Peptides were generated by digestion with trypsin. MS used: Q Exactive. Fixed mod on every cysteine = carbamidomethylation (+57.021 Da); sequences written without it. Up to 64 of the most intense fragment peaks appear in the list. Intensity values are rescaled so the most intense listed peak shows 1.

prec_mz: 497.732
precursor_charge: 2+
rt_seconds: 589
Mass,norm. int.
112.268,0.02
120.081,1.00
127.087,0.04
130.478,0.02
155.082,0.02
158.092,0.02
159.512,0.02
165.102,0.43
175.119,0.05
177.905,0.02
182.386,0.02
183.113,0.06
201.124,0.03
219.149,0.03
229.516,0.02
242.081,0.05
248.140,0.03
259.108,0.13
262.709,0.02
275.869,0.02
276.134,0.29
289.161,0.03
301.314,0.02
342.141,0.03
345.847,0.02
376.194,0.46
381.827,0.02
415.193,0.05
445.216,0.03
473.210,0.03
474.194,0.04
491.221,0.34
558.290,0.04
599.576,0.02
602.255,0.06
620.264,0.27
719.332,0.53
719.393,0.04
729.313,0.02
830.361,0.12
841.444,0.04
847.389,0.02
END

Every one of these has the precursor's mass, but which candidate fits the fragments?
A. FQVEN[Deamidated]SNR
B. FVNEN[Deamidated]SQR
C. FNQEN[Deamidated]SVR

Answer: A
Matched b and y ions: 8 for A, 2 for B and 2 for C.

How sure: 0.99
Fragment annotation:
m/z 120.08: immonium F
m/z 158.09: y1-NH3
m/z 175.12: y1
m/z 248.14: a2
m/z 259.11: b2-NH3
m/z 276.13: b2
m/z 289.16: y2
m/z 376.19: y3
m/z 415.19: y7-H2O 2+
m/z 473.21: y4-H2O
m/z 474.19: y4-NH3
m/z 491.22: y4
m/z 620.26: y5
m/z 719.33: y6
m/z 830.36: y7-NH3
m/z 847.39: y7